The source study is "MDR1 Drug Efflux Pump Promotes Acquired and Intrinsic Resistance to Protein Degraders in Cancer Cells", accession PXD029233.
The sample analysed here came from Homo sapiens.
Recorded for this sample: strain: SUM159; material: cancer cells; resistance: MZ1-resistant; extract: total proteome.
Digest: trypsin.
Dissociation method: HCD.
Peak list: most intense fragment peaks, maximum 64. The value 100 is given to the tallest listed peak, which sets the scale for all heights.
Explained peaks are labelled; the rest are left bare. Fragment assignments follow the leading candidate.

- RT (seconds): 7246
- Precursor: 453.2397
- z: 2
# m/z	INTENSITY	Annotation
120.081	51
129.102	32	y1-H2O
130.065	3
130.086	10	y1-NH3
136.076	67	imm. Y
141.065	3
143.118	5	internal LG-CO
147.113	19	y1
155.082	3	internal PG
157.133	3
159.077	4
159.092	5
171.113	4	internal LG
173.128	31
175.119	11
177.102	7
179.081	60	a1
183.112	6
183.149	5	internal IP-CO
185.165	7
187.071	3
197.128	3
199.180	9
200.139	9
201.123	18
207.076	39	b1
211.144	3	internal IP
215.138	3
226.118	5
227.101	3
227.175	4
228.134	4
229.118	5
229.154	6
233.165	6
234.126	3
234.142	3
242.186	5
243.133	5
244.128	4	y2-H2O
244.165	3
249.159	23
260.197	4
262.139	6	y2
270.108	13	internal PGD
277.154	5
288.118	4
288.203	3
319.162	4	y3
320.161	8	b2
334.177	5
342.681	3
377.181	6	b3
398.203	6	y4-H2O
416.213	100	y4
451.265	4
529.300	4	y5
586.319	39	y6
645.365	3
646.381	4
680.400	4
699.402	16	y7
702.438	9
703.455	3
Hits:
#1 [+43.0058]-YLGIPGDK 90%
Modifications: carbamylation on the N-terminus
Calculated mass: 904.4654 Da
Precursor error: -0.6 ppm
Source protein: Thioredoxin reductase 1, cytoplasmic (TXNRD1, Q16881)
Measured neutral mass: 904.465 Da
Stretches of unproven order: none